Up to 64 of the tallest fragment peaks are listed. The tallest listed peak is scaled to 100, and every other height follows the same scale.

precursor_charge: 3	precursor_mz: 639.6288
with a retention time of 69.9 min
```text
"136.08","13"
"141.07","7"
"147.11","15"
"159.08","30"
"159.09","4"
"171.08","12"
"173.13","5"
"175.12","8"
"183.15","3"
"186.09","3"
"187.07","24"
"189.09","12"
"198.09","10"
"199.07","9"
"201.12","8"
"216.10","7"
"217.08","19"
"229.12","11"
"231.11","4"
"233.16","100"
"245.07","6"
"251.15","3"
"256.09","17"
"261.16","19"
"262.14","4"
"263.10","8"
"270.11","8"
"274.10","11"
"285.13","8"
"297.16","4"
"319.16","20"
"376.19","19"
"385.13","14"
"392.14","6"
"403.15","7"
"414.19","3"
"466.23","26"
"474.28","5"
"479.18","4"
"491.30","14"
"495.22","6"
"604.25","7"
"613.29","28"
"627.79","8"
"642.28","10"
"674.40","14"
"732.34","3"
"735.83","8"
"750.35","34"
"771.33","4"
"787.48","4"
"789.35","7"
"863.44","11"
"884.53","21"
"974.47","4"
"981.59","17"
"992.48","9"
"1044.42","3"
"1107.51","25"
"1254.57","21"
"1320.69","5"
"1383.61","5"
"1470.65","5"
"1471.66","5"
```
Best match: FLDASEFDEIHFFGDK (0.99)
PTMs: none
Molecular formula: C90H121N19O28
Matched intensity: 72%
Bonds covered: 14 of 15
Source protein: Phosphomannomutase (PTTT1_LOCUS18831, A0A8J9SUG9)
Location: 80-95
Taxon: Phaeodactylum tricornutum
Measured neutral mass: 1915.865 Da
Residues the ladder does not order: F1-L2
Marked peaks: 147.11 is y1, 262.14 is y2, 319.16 is y3, 466.23 is y4, 613.29 is y5, 750.35 is y6, 863.44 is y7, 992.48 is y8, 1107.51 is y9, 1254.57 is y10, 627.79 is y10++, 1383.61 is y11, 1470.65 is y12, 735.83 is y12++, 261.16 is b2, 376.19 is b3, 732.34 is y6-H2O, 974.47 is y8-H2O, 233.16 is a2, 141.07 is int AS-H2O, 159.08 is int AS, 187.07 is int DA, 189.09 is int SE-CO, 199.07 is int SE-H2O, 201.12 is int LD-CO, 217.08 is int SE, 229.12 is int LD, 245.07 is int DE, 251.15 is int IH, 256.09 is int DAS-H2O, 263.10 is int FD, 274.10 is int DAS, 392.14 is int EFD, 403.15 is int DASE, 479.18 is int SEFD, 495.22 is int DEIH, 1471.66 is y12 M+1

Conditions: Sample species: Phaeodactylum tricornutum. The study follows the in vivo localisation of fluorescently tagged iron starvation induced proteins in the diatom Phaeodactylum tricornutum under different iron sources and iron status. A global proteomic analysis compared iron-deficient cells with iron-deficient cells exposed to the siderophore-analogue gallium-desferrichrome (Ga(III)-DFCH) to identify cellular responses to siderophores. The sample: material: cells. Digest: trypsin. The experiment used Q Exactive Plus as its mass spectrometer.